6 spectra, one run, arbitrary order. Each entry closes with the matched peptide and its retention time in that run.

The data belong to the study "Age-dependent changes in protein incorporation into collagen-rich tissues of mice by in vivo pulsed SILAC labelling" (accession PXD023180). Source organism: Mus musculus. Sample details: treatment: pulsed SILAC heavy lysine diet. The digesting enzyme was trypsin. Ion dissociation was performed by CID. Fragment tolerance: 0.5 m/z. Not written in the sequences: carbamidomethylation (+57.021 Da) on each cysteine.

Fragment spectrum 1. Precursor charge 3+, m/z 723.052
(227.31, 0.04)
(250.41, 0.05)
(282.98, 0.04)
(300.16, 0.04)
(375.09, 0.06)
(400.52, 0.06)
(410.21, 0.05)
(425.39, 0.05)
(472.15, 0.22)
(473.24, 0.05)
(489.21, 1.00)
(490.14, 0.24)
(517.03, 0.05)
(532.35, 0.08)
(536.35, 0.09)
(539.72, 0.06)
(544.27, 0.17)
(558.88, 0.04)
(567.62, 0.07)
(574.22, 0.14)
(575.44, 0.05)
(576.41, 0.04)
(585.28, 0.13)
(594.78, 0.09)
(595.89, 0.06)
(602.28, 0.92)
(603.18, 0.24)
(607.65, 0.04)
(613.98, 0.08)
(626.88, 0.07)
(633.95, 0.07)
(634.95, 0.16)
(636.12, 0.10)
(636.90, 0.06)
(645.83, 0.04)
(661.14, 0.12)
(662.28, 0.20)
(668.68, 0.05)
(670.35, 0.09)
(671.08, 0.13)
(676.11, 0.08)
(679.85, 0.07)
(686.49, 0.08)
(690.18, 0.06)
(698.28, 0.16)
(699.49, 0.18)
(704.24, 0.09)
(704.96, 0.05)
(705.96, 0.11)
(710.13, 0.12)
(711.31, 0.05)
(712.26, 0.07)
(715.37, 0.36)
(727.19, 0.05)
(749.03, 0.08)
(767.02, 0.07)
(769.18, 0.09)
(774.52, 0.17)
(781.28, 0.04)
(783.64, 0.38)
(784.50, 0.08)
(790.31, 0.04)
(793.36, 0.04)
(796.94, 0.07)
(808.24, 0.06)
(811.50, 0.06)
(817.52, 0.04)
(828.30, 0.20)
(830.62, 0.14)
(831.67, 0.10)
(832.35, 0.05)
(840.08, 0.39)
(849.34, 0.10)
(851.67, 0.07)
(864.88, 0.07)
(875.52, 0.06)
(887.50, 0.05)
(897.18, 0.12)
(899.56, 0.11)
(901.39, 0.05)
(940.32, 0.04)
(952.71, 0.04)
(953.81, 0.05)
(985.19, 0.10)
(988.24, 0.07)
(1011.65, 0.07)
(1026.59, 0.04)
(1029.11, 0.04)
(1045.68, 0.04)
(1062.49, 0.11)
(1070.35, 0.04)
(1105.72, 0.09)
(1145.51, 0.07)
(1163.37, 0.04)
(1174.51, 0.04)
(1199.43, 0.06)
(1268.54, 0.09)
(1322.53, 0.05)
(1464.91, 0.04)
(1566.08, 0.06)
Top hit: ENDFKGLTSLYALILNNNK
Estimated probability: 0.99
Annotation:
* 375.09 = y3
* 489.21 = y4
* 602.28 = y5
* 715.37 = y6
* 899.56 = y8
* 1062.49 = y9
* 1268.54 = b11
* 634.95 = b11²⁺
* 670.35 = b12²⁺
* 783.64 = b14²⁺
* 840.08 = b15²⁺
* 897.18 = b16²⁺
* 472.15 = y4-NH3
* 585.28 = y5-NH3
* 698.28 = y6-NH3
* 544.27 = b10-H2O²⁺
* 774.52 = b14-H2O²⁺
* 473.24 = y4-NH3 13C
* 490.14 = y4 13C
* 603.18 = y5 13C
Retention time: 68.9 min

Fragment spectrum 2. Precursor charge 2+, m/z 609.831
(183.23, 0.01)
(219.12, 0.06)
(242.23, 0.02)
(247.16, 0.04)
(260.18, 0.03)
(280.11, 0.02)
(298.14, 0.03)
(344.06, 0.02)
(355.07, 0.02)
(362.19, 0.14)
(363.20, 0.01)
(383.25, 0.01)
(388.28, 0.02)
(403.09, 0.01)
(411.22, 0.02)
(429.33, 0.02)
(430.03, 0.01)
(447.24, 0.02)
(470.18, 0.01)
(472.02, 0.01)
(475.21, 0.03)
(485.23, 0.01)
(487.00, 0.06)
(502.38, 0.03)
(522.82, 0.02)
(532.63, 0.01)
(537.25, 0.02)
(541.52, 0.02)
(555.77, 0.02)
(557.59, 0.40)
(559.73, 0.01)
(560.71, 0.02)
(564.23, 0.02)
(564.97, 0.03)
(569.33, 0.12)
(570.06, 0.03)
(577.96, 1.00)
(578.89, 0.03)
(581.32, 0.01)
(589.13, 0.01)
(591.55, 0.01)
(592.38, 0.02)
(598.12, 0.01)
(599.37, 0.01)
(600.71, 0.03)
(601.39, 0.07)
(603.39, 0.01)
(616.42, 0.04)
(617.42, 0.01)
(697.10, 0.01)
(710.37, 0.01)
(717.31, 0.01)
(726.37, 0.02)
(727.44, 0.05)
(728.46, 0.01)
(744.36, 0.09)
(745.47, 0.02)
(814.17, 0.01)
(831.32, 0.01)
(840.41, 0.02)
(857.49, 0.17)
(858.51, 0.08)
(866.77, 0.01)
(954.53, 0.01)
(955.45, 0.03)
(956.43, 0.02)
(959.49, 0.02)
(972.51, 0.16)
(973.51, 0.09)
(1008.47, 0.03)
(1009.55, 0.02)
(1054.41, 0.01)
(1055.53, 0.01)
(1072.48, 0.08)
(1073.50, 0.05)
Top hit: M[+15.9949]VDLQNNKIK
Estimated probability: 0.99
Annotation:
* 260.18 = y2
* 502.38 = y4
* 616.42 = y5
* 744.36 = y6
* 857.49 = y7
* 429.33 = y7²⁺
* 972.51 = y8
* 487.00 = y8²⁺
* 247.16 = b2
* 362.19 = b3
* 475.21 = b4
* 959.49 = b8
* 1072.48 = b9
* 727.44 = y6-NH3
* 840.41 = y7-NH3
* 955.45 = y8-NH3
* 219.12 = a2
* 363.20 = b3 13C
* 617.42 = y5 13C
* 728.46 = y6-NH3 13C
* 745.47 = y6 13C
* 858.51 = y7 13C
* 956.43 = y8-NH3 13C
* 973.51 = y8 13C
* 1073.50 = b9 13C
Retention time: 25.4 min

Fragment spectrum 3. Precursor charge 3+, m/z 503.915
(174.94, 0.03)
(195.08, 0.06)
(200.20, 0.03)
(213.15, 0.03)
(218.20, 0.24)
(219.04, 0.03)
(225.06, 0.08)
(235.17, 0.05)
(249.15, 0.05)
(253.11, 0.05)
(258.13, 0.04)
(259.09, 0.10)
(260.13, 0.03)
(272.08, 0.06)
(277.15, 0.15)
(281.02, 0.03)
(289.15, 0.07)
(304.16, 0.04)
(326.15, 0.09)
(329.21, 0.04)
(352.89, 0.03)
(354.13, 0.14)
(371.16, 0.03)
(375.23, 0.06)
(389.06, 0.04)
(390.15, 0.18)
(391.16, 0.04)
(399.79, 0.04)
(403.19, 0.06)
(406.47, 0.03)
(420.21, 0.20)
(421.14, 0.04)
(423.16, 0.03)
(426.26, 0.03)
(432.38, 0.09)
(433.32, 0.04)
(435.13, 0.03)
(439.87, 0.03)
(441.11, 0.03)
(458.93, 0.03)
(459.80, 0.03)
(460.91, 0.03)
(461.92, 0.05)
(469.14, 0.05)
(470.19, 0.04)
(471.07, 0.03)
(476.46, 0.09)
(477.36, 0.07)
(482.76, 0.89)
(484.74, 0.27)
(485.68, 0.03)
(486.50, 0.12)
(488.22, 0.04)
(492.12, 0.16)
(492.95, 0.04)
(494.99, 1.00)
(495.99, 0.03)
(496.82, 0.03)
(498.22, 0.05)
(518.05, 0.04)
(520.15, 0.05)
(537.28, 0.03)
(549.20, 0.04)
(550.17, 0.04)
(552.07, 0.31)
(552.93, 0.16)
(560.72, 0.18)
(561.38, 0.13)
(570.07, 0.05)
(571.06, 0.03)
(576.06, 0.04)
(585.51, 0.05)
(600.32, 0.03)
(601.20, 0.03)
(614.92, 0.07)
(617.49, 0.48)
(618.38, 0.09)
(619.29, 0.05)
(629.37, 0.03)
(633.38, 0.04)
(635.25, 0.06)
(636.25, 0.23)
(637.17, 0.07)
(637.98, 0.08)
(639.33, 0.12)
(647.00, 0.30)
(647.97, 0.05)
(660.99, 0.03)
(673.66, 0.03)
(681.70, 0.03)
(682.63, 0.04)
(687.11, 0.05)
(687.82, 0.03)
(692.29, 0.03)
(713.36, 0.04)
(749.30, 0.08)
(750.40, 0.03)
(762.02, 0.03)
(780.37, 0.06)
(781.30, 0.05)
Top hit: M[+15.9949]ELQEM[+15.9949]QLKEAK
Estimated probability: 0.99
Annotation:
* 218.20 = y2
* 432.38 = y7²⁺
* 560.72 = y9²⁺
* 617.49 = y10²⁺
* 277.15 = b2
* 390.15 = b3
* 647.00 = b10²⁺
* 552.07 = y9-H2O²⁺
* 259.09 = b2-H2O
* 391.16 = b3 13C
Retention time: 25.6 min

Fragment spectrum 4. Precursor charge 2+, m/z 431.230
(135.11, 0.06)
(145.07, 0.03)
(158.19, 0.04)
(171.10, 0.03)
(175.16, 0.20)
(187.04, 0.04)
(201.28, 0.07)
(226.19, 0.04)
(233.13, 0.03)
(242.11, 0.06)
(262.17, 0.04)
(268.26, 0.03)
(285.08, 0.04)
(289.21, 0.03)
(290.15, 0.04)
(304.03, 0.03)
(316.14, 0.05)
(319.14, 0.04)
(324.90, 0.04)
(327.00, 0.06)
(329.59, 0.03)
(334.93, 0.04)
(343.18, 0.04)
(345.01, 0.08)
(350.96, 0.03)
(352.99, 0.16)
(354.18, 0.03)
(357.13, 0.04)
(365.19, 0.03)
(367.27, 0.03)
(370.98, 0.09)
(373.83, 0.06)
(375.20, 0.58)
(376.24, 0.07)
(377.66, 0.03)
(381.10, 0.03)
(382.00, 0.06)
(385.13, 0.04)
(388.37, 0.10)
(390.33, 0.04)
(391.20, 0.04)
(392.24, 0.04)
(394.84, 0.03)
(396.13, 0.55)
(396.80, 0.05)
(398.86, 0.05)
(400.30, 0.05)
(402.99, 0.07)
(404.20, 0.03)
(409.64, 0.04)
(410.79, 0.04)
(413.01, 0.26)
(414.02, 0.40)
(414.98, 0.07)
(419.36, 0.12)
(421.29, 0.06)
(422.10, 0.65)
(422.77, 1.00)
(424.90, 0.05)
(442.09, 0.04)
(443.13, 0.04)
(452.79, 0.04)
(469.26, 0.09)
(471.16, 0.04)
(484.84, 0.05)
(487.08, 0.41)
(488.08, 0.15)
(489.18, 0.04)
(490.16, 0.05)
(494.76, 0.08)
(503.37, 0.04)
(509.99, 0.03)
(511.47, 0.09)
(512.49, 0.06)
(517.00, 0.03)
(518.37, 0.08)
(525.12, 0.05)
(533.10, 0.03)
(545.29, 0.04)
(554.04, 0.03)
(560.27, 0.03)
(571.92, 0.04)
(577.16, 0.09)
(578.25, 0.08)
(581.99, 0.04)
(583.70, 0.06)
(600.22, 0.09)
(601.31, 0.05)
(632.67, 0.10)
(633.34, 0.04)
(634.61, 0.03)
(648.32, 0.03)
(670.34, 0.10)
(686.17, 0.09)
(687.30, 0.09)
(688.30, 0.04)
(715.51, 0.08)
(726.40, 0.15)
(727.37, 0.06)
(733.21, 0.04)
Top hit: QRSDLSR
Estimated probability: 0.99
Annotation:
* 175.16 = y1
* 262.17 = y2
* 375.20 = y3
* 490.16 = y4
* 577.16 = y5
* 285.08 = b2
* 487.08 = b4
* 600.22 = b5
* 469.26 = b4-H2O
* 670.34 = b6-NH3
* 422.10 = precursor-H2O²⁺
* 376.24 = y3 13C
* 488.08 = b4 13C
* 601.31 = b5 13C
Retention time: 18.2 min

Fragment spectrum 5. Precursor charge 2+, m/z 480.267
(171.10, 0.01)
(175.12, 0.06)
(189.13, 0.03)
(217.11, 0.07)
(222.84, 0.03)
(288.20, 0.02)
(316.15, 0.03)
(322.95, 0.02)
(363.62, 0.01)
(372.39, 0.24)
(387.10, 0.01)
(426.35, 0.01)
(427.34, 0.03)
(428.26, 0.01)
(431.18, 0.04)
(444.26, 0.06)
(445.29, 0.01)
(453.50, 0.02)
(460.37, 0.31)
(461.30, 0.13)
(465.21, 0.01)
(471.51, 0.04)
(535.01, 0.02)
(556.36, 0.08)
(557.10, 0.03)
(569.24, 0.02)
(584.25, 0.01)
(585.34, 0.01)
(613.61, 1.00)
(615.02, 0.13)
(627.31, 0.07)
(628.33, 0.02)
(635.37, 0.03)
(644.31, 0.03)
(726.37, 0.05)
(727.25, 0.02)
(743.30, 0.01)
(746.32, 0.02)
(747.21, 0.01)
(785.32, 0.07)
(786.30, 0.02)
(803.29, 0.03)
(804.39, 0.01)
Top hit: SEVAELRR
Estimated probability: 0.98
Annotation:
* 175.12 = y1
* 444.26 = y3
* 644.31 = y5
* 372.39 = y6²⁺
* 217.11 = b2
* 316.15 = b3
* 785.32 = b7
* 427.34 = y3-NH3
* 556.36 = y4-NH3
* 627.31 = y5-NH3
* 726.37 = y6-NH3
* 189.13 = a2
* 445.29 = y3 13C
* 628.33 = y5-NH3 13C
* 727.25 = y6-NH3 13C
* 786.30 = b7 13C
Retention time: 24.0 min

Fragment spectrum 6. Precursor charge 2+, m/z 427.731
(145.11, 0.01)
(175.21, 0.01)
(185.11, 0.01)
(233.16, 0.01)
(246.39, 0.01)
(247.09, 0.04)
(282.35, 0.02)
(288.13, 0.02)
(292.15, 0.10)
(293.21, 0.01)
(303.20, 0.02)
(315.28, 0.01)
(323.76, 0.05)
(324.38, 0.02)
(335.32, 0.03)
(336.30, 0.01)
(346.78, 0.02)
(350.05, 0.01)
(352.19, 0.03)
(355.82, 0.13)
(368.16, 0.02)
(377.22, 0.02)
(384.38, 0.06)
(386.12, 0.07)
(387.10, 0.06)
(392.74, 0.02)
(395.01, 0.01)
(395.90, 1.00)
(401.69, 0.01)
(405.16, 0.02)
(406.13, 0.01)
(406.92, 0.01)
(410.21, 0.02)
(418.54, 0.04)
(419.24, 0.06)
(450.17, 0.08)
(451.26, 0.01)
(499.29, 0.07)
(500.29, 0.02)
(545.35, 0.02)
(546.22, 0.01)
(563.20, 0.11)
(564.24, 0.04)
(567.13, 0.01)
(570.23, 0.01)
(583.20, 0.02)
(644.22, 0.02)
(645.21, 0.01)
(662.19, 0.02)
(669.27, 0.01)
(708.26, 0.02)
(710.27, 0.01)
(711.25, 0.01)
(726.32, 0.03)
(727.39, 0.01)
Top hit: SGFLM[+15.9949]RK
Estimated probability: 0.99
Annotation:
* 303.20 = y2
* 450.17 = y3
* 563.20 = y4
* 355.82 = y5²⁺
* 384.38 = y6²⁺
* 292.15 = b3
* 405.16 = b4
* 451.26 = y3 13C
* 564.24 = y4 13C
Retention time: 24.1 min